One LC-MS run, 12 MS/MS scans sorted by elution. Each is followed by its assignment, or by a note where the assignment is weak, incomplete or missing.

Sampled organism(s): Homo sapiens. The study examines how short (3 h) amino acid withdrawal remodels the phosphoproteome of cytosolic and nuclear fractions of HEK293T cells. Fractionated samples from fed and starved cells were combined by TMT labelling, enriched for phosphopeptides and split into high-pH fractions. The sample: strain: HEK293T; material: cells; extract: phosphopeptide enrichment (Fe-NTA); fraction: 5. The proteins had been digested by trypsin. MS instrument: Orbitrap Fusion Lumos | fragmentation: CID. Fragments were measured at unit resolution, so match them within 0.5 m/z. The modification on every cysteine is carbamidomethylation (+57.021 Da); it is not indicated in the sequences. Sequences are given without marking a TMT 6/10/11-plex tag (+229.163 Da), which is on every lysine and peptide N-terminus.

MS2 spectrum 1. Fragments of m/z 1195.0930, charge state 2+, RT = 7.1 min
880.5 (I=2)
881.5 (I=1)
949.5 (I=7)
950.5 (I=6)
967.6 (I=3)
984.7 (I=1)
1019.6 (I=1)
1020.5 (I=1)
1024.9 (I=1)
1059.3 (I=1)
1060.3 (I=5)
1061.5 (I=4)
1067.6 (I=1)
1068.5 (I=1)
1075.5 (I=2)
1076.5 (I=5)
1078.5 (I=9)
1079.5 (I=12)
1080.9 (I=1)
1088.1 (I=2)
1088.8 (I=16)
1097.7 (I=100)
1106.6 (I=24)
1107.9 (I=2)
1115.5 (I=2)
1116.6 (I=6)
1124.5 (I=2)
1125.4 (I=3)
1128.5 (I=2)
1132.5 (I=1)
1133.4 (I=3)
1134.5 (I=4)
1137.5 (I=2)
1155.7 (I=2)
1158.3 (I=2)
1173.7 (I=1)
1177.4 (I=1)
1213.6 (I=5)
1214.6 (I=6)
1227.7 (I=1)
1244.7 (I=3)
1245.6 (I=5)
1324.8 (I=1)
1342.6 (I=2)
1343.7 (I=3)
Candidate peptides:
1) RKHS[Phospho]PS[Phospho]PPPPTPTESR	long shot
2) RKHS[Phospho]PSPPPPTPTES[Phospho]R	long shot
3) RKHSPS[Phospho]PPPPTPTES[Phospho]R	long shot
4) RKHSPS[Phospho]PPPPT[Phospho]PTESR	long shot
The peaks do not settle the modification site.
Precursor neutral mass: 2388.171 Da
Peaks accounted for for the first candidate: 1078.5: y10, 1245.6: y11, 880.5: b3, 1244.7: y12-H3PO4, 949.5: b4-H3PO4, 1213.6: b6-H3PO4, 1116.6: a5, 881.5: b3 isotope

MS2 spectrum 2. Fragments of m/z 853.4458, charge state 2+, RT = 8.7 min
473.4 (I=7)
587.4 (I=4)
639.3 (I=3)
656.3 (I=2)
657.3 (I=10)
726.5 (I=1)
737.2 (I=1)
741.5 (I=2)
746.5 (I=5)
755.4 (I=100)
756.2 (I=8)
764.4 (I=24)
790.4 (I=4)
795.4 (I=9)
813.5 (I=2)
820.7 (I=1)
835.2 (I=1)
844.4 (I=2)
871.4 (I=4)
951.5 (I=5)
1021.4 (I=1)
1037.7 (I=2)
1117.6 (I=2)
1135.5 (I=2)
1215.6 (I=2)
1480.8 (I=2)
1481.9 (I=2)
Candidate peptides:
1) KS[Phospho]QSPS[Phospho]PK	toss-up
2) KS[Phospho]QS[Phospho]PSPK	long shot
3) KSQS[Phospho]PS[Phospho]PK	long shot
The peaks do not settle the modification site.
Protein's organism: Homo sapiens
Precursor neutral mass: 1704.877 Da
Peaks accounted for for the first candidate: 473.4: y2, 587.4: b1, 639.3: y4-H3PO4, 1021.4: y7-H3PO4, 656.3: b2-H3PO4, 871.4: b4-H3PO4, 951.5: b4-H2O, 1135.5: b6-H3PO4, 1215.6: b6-H2O, 844.4: prec-H2O(2+)

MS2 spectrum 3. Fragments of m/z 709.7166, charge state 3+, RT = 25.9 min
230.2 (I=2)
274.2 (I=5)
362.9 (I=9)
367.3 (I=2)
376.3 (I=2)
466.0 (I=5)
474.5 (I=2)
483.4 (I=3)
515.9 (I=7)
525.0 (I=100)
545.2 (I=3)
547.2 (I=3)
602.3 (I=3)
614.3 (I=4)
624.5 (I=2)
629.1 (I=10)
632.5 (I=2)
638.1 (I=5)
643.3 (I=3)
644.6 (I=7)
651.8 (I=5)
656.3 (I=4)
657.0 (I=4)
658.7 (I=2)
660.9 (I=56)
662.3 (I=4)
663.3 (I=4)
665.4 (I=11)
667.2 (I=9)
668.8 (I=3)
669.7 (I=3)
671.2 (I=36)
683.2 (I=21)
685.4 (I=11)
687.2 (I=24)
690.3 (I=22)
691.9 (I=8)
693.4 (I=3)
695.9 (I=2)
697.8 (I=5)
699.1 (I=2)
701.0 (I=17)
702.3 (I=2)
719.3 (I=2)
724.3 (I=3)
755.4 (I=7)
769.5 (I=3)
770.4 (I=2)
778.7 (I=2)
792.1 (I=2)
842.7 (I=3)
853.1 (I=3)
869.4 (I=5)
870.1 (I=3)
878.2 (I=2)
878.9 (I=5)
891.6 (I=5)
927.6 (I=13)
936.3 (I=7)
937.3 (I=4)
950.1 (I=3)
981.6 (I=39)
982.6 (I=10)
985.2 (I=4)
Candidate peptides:
1) HKPGST[Phospho]PEPIAAEVR	very likely
Mass error: -0.5 ppm
Intensity explained: 39%
Bonds covered: 6 of 14
Protein's organism: Homo sapiens
Precursor neutral mass: 2126.128 Da
Peaks accounted for: 274.2: y2, 545.2: y5, 755.4: y7, 981.6: y9, 367.3: b1, 362.9: b2(2+), 687.2: b8(2+), 792.1: b10(2+), 927.6: b13(2+), 525.0: b6-H3PO4(2+), 638.1: b8-H3PO4(2+), 778.7: b11-H3PO4(2+), 982.6: y9 isotope

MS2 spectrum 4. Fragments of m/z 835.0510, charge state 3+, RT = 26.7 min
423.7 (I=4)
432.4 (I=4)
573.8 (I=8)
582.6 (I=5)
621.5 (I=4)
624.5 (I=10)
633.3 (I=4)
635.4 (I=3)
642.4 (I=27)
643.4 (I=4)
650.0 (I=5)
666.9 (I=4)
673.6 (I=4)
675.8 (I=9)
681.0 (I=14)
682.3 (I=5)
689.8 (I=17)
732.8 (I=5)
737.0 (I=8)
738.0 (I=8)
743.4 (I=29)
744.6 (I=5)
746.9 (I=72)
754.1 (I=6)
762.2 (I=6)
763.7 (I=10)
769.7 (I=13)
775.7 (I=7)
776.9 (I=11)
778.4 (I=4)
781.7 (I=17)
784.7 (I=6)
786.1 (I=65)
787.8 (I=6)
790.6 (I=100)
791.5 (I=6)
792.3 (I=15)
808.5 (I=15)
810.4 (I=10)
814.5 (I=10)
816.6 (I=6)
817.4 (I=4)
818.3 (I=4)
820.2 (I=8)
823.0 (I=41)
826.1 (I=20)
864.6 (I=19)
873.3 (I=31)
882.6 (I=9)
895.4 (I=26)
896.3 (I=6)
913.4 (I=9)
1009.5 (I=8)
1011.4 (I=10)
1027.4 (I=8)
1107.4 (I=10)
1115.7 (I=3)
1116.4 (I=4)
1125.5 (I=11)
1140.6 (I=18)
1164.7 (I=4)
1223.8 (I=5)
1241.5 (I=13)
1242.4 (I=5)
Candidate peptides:
1) QYNQTFETHNSTT[Phospho]PLQER	toss-up
2) QYNQTFETHNST[Phospho]TPLQER	long shot
3) QYNQTFETHNS[Phospho]TTPLQER	long shot
The peaks do not settle the modification site.
Protein's organism: Homo sapiens
Precursor neutral mass: 2502.131 Da
Peaks accounted for for the first candidate: 432.4: y3, 642.4: y5, 823.0: y6, 1125.5: y9, 682.3: y11(2+), 635.4: b3, 1140.6: b7, 1241.5: b8, 689.8: b9(2+), 790.6: b11(2+), 913.4: y8-H3PO4, 633.3: y11-H3PO4(2+), 681.0: b9-H2O(2+), 882.6: b13-H3PO4(2+), 1116.4: b17-H3PO4(2+), 738.0: b10-H2O(2+) or y12-H2O(2+), 746.9: y12(2+) or b10(2+), 1011.4: y8 or b6, 1027.4: y9-H3PO4 or b15-H2O(2+), 643.4: y5 isotope, 1242.4: b8 isotope

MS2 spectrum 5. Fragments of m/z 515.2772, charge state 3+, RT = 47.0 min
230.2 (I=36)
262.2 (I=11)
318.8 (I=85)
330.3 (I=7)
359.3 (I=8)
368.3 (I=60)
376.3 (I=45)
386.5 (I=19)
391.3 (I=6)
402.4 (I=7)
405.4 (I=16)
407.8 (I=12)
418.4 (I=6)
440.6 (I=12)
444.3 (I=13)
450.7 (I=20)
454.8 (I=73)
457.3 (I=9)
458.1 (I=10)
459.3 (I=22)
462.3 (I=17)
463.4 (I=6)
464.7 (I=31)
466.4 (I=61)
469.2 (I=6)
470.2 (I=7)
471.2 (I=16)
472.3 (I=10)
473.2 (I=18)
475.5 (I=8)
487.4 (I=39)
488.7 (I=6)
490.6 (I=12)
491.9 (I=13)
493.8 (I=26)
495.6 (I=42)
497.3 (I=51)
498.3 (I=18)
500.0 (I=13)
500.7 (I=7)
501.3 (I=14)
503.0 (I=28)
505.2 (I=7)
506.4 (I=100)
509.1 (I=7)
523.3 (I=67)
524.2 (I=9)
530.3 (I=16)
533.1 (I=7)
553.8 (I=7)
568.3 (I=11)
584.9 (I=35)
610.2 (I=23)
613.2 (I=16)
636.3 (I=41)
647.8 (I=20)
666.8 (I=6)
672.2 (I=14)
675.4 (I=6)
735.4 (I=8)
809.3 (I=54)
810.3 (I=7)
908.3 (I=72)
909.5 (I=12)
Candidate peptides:
1) S[Phospho]SEPVVIM[Oxidation]K	toss-up
2) SS[Phospho]EPVVIM[Oxidation]K	toss-up
The peaks do not settle the modification site.
Protein's organism: Homo sapiens
Precursor neutral mass: 1542.810 Da
Peaks accounted for for the first candidate: 376.3: y1, 523.3: y2, 262.2: y2(2+), 636.3: y3, 318.8: y3(2+), 735.4: y4, 368.3: y4(2+), 466.4: y6(2+), 613.2: b3, 809.3: b5, 405.4: b5(2+), 908.3: b6, 454.8: b6(2+), 584.9: b8(2+), 505.2: y2-H2O, 462.3: b7-H3PO4(2+), 524.2: y2 isotope, 909.5: b6 isotope

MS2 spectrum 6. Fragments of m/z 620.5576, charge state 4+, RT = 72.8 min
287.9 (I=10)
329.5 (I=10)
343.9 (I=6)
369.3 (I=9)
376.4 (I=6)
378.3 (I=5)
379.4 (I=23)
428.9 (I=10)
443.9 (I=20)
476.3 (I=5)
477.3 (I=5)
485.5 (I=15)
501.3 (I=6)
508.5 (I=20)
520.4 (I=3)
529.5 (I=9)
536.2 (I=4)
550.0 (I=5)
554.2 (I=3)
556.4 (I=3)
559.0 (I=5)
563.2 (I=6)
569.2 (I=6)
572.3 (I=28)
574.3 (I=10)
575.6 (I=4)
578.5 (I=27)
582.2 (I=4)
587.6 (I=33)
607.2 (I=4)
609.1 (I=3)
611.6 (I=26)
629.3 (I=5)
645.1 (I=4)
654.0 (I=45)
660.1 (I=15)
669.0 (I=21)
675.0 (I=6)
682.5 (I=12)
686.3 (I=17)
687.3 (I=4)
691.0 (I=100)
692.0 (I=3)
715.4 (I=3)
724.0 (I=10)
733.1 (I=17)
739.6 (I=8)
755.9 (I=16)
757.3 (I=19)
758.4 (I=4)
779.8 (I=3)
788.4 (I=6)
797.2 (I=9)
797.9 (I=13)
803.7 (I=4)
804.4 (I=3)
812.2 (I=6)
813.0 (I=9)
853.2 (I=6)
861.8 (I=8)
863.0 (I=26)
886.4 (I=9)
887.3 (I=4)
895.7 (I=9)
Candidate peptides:
1) AAEAGGAEEQYGFLTT[Phospho]PTK	very likely
Mass error: -2.9 ppm
Intensity explained: 43%
Bonds covered: 13 of 18
Protein's organism: Homo sapiens
Precursor neutral mass: 2478.201 Da
Peaks accounted for: 574.3: y3, 287.9: y3(2+), 428.9: y5(2+), 587.6: y8(2+), 669.0: y9(2+), 733.1: y10(2+), 861.8: y12(2+), 501.3: b3, 629.3: b5, 686.3: b6, 757.3: b7, 886.4: b8, 508.5: b9(2+), 654.0: b11(2+), 682.5: b12(2+), 755.9: b13(2+), 863.0: b15(2+), 556.4: y3-H2O, 554.2: b4-H2O, 572.3: b4 or b10(2+), 687.3: b6 isotope, 887.3: b8 isotope

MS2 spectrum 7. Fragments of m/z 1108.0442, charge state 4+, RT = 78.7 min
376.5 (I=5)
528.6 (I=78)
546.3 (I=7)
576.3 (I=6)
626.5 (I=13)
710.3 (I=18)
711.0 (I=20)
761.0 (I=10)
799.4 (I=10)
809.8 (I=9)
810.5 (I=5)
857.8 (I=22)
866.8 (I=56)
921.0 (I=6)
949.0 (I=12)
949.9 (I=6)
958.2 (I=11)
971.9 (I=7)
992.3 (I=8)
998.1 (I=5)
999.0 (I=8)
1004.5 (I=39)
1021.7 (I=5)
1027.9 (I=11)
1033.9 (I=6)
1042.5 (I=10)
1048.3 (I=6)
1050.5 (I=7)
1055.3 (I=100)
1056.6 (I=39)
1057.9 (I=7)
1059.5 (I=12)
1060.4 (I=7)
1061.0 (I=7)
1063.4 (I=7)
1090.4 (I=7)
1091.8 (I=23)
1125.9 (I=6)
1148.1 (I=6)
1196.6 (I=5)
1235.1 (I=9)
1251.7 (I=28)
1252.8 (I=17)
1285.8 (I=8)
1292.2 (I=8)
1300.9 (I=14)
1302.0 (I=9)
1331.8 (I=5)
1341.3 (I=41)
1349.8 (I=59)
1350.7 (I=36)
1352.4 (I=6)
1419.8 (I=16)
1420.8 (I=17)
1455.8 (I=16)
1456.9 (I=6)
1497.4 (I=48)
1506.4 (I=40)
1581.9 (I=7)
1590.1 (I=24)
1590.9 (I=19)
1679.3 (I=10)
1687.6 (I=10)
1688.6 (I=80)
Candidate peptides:
1) MSQPGS[Phospho]PS[Phospho]PKTPTPSTPGDTQPNTPAPVPPAEDGIK	long shot
2) MSQPGS[Phospho]PSPKT[Phospho]PTPSTPGDTQPNTPAPVPPAEDGIK	long shot
3) MSQPGS[Phospho]PSPKTPTPST[Phospho]PGDTQPNTPAPVPPAEDGIK	long shot
4) MSQPGS[Phospho]PSPKTPT[Phospho]PSTPGDTQPNTPAPVPPAEDGIK	long shot
The peaks do not settle the modification site.
Precursor neutral mass: 4428.148 Da
Peaks accounted for for the first candidate: 546.3: y3, 1055.3: y8, 528.6: y8(2+), 1251.7: y10, 626.5: y10(2+), 1419.8: y12, 710.3: y12(2+), 761.0: y13(2+), 866.8: y15(2+), 1090.4: y28(3+), 576.3: b3, 1235.1: b19(2+), 1285.8: b20(2+), 1349.8: b21(2+), 1590.1: b26(2+), 799.4: b6-H3PO4, 1063.4: b8-H3PO4, 809.8: b11-H3PO4(2+), 1300.9: b21-H3PO4(2+), 1679.3: b28-NH3(2+) or b28-H2O(2+), 1687.6: b29-H3PO4(2+) or b28(2+), 1252.8: y10 isotope, 1420.8: y12 isotope

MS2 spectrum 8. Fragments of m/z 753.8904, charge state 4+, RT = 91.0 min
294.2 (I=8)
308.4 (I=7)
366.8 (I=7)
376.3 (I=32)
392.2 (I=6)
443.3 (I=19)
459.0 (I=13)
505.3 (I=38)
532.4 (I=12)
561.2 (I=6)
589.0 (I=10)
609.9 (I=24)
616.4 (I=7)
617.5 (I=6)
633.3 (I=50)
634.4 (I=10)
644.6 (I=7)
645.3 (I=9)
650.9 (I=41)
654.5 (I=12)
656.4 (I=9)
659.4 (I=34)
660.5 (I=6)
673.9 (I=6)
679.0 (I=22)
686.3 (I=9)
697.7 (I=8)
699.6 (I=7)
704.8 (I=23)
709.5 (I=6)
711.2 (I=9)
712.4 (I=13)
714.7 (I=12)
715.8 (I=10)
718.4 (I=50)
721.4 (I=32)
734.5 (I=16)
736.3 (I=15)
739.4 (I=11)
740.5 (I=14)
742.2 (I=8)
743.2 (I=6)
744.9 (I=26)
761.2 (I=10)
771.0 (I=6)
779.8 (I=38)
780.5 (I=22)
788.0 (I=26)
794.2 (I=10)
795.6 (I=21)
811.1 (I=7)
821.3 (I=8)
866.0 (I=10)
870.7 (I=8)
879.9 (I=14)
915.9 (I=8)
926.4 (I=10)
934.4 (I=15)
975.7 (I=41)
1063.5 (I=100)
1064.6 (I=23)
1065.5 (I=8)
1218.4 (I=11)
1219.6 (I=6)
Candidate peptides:
1) NVPPPSIEPLT[Phospho]PPPQYDEVQEK	very likely
Mass error: +0.9 ppm
Intensity explained: 40%
Bonds covered: 9 of 21
Protein's organism: Homo sapiens
Precursor neutral mass: 3011.532 Da
Peaks accounted for: 376.3: y1, 505.3: y2, 633.3: y3, 366.8: y4(2+), 779.8: y11(2+), 870.7: y12(2+), 975.7: y14(2+), 443.3: b2, 734.5: b5, 1063.5: b8, 532.4: b8(2+), 616.4: y3-NH3, 771.0: y11-H2O(2+), 679.0: b11-H3PO4(2+), 634.4: y3 isotope, 1064.6: b8 isotope

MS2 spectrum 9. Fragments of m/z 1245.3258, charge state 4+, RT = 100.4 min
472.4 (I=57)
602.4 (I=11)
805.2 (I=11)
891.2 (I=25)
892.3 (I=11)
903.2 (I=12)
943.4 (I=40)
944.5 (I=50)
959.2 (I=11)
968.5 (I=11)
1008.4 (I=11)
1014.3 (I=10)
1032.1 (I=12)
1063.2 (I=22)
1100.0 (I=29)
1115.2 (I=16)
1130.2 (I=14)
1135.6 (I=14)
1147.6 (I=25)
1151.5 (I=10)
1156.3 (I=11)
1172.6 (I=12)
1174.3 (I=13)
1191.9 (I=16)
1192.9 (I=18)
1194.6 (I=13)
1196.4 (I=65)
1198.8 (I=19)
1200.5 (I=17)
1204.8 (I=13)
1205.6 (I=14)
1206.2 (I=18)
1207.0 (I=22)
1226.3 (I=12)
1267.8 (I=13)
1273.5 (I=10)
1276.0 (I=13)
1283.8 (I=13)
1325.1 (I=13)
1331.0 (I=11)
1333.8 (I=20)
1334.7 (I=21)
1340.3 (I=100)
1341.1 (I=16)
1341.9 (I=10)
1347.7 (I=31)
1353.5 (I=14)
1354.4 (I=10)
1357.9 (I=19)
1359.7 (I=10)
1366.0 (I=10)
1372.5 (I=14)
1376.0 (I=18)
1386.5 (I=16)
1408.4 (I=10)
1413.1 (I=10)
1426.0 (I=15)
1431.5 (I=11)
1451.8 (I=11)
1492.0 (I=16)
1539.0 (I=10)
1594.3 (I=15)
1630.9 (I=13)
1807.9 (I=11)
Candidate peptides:
1) DYGRFGYLEGQEYRM[Oxidation]YNT[Phospho]YDVHFYAS[Phospho]FALIMLWPK	long shot
2) DY[Phospho]GRFGYLEGQEYRM[Oxidation]YNTYDVHFYAS[Phospho]FALIMLWPK	long shot
3) DY[Phospho]GRFGYLEGQEYRM[Oxidation]YNT[Phospho]YDVHFYASFALIMLWPK	long shot
4) DYGRFGYLEGQEYRM[Oxidation]YNTYDVHFY[Phospho]AS[Phospho]FALIMLWPK	long shot
The peaks do not settle the modification site.
Precursor neutral mass: 4977.274 Da
Peaks accounted for for the first candidate: 1347.7: y9, 1205.6: y17(2+), 1807.9: b13, 1194.6: b17(2+), 1276.0: b18-H2O(2+), 1353.5: y19(2+) or b30-H2O(3+), 1359.7: a10 or b30(3+)

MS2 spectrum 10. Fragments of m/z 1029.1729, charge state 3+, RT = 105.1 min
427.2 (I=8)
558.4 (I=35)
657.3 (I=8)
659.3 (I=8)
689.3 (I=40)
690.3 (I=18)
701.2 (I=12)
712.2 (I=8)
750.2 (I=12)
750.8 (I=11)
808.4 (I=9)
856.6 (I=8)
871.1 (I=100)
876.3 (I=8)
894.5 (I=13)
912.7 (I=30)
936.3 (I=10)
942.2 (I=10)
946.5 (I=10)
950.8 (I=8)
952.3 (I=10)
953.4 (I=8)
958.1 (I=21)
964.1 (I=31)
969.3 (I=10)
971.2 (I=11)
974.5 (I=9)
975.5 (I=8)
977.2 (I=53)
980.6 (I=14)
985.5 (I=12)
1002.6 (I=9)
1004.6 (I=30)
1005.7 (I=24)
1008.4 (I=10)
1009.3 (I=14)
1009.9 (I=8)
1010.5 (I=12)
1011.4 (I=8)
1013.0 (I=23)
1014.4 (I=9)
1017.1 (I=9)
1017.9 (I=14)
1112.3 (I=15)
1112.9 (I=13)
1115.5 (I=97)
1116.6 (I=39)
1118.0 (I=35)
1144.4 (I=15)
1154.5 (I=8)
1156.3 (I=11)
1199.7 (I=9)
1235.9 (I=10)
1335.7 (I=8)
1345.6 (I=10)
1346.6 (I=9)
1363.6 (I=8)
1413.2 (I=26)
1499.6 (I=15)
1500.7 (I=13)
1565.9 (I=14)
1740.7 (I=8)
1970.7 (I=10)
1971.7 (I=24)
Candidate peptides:
1) QGSS[Phospho]LNLFEDVQITEPEAEPESK	toss-up
2) QGS[Phospho]SLNLFEDVQITEPEAEPESK	toss-up
The peaks do not settle the modification site.
Protein's organism: Homo sapiens
Precursor neutral mass: 3084.497 Da
Peaks accounted for for the first candidate: 689.3: y4, 1115.5: y8, 558.4: y8(2+), 1345.6: y10, 1009.3: b7, 1156.3: b8, 1499.6: b11, 750.2: b11(2+), 1740.7: b13, 871.1: b13(2+), 912.7: b14-H2O(2+), 977.2: b15-H2O(2+), 985.5: b16-H3PO4(2+), 701.2: b11-H3PO4(2+) or b10(2+), 690.3: y4 isotope, 1116.6: y8 isotope, 1346.6: y10 isotope, 1500.7: b11 isotope

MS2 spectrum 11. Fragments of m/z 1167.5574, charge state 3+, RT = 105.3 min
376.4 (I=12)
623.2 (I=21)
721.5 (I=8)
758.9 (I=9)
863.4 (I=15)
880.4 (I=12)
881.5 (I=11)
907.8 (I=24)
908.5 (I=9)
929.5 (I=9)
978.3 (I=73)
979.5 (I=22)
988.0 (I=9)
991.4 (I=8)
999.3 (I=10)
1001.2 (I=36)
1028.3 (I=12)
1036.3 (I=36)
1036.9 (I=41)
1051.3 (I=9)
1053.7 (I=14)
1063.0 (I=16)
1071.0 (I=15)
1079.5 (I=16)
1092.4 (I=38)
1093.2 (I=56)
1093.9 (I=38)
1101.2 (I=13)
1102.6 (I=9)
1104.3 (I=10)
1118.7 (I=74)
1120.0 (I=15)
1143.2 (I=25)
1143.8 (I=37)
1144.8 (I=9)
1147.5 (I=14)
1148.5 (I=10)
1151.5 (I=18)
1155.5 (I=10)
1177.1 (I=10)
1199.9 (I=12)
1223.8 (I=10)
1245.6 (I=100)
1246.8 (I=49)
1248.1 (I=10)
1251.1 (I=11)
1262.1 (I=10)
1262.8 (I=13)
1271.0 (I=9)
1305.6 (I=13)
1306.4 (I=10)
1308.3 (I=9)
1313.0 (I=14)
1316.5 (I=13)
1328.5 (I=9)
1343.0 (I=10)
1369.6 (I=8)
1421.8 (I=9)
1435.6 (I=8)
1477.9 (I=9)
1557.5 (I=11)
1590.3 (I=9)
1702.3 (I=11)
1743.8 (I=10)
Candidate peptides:
1) SGEVDATS[Phospho]DQEESVAWALAPAVPQS[Phospho]PLK	long shot
2) SGEVDATSDQEES[Phospho]VAWALAPAVPQS[Phospho]PLK	long shot
3) S[Phospho]GEVDATSDQEESVAWALAPAVPQS[Phospho]PLK	long shot
4) SGEVDAT[Phospho]SDQEESVAWALAPAVPQS[Phospho]PLK	long shot
The peaks do not settle the modification site.
Protein's organism: Homo sapiens
Precursor neutral mass: 3499.650 Da
Peaks accounted for for the first candidate: 376.4: y1, 978.3: y6, 1245.6: y9, 1316.5: y10, 1557.5: b12, 1743.8: b14, 907.8: b15(2+), 1001.2: b16(2+), 1036.3: b17(2+), 1093.2: b18(2+), 1177.1: b20(2+), 1308.3: y22-H3PO4(2+), 1079.5: b19-H3PO4(2+), 863.4: b14-H2O(2+) or y5-H2O, 880.4: y6-H3PO4 or y15-H3PO4(2+), 1246.8: y9 isotope

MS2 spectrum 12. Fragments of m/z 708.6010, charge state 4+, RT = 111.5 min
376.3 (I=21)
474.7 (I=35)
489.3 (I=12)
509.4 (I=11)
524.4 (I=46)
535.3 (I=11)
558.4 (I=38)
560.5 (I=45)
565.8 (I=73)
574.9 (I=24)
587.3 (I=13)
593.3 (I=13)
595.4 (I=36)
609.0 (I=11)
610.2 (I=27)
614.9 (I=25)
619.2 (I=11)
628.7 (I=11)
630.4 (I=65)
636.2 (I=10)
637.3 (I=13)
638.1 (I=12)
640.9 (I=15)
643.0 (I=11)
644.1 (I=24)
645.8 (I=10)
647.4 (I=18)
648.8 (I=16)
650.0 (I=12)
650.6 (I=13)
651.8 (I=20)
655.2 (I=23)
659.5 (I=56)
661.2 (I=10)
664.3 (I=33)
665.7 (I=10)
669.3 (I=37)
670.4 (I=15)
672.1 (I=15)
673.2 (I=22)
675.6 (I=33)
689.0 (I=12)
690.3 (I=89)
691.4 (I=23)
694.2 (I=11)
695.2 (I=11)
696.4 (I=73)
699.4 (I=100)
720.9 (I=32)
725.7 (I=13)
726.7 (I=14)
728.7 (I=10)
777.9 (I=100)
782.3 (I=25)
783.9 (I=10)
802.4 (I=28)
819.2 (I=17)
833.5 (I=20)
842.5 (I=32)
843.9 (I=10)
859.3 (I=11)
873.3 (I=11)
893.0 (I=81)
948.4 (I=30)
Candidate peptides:
1) VTFLEEVTEYYIS[Phospho]GDEDRK	near certain
Mass error: +1.0 ppm
Intensity explained: 33%
Bonds covered: 8 of 18
Protein's organism: Homo sapiens
Precursor neutral mass: 2830.375 Da
Peaks accounted for: 376.3: y1, 647.4: y3, 558.4: y7(2+), 696.4: y9(2+), 777.9: y10(2+), 842.5: y11(2+), 893.0: y12(2+), 690.3: b4, 720.9: b10(2+), 474.7: y6(2+) or b6(2+), 948.4: y6 or b6, 691.4: b4 isotope